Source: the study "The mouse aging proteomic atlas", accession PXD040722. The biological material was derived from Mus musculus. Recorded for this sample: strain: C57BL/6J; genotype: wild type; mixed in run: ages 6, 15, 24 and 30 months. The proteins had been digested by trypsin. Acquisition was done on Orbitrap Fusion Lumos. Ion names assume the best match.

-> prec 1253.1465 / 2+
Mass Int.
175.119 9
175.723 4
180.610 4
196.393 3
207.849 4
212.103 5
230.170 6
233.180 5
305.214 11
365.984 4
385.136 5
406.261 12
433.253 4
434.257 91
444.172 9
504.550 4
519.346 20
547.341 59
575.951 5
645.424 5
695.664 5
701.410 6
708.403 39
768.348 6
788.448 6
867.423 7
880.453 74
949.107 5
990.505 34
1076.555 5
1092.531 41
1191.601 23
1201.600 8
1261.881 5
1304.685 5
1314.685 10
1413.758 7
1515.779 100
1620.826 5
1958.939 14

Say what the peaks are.
175.119 y1, 708.403 y6, 880.453 y8, 1092.531 y10, 1191.601 y11, 1304.685 y12, 1515.779 y14, 1958.939 y19, 434.257 b1, 547.341 b2, 701.410 b4, 788.448 b5, 990.505 b7, 1201.600 b9, 1314.685 b10, 1413.758 b11, 406.261 a1, 519.346 a2, 212.103 internal PN, 385.136 internal PDGD, 444.172 internal PGSSD, 305.214 whole tag

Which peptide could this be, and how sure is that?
{"[TMTpro]-EIPGSSDPNIVPDGDFSSLVR": 0.99}

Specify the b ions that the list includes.
b1, b2, b4, b5, b7, b9, b10 and b11.

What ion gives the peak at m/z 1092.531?
That's y10 at m/z 1092.531, in other words the last 10 residues (PDGDFSSLVR), charge 1+.

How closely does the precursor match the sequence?
The m/z calculates to 1253.1432, so the error is +2.6 ppm.